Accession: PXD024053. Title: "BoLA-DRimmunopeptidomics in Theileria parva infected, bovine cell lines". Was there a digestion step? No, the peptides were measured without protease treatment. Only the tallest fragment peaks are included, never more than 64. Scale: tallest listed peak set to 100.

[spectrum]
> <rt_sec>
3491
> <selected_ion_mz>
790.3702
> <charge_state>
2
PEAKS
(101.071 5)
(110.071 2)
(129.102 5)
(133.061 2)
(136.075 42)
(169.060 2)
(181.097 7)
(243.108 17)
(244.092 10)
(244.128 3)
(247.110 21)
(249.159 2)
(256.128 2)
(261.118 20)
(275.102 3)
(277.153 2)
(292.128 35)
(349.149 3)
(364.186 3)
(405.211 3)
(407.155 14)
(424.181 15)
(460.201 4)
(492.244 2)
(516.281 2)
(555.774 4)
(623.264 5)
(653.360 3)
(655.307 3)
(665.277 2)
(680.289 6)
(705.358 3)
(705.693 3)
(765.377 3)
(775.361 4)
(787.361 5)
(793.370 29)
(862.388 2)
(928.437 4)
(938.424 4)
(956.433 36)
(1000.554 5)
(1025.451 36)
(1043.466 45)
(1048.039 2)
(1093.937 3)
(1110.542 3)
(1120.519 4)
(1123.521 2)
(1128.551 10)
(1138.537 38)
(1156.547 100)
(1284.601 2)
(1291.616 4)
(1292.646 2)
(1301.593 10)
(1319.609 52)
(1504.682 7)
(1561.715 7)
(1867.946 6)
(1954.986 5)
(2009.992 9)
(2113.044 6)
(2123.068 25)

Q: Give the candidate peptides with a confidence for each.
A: KDSEYGLYSIYQGG (0.99)

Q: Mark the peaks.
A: 1156.547 (b10), 1319.609 (b11), 1043.466 (b9), 136.075 (Y immonium), 1138.537 (b10-H2O), 1025.451 (b9-H2O), 956.433 (b8), 292.128 (internal YQ), 793.370 (b7), 261.118 (y3), 243.108 (y3-H2O), 424.181 (y4), 407.155 (y4-NH3), 1301.593 (b11-H2O), 244.092 (y3-NH3), 1128.551 (a10), 1504.682 (b13), 680.289 (b6), 623.264 (b5), 101.071 (Q immonium), 787.361 (y7), 1120.519 (y10), 928.437 (a8), 938.424 (b8-H2O), 1291.616 (a11), 460.201 (b4), 775.361 (b7-H2O), 364.186 (internal LYS), 349.149 (internal YQG), 244.128 (b2), 765.377 (a7), 405.211 (internal IYQ), 492.244 (internal SIYQ), 277.153 (internal LY), 249.159 (internal LY-CO), 133.061 (y2)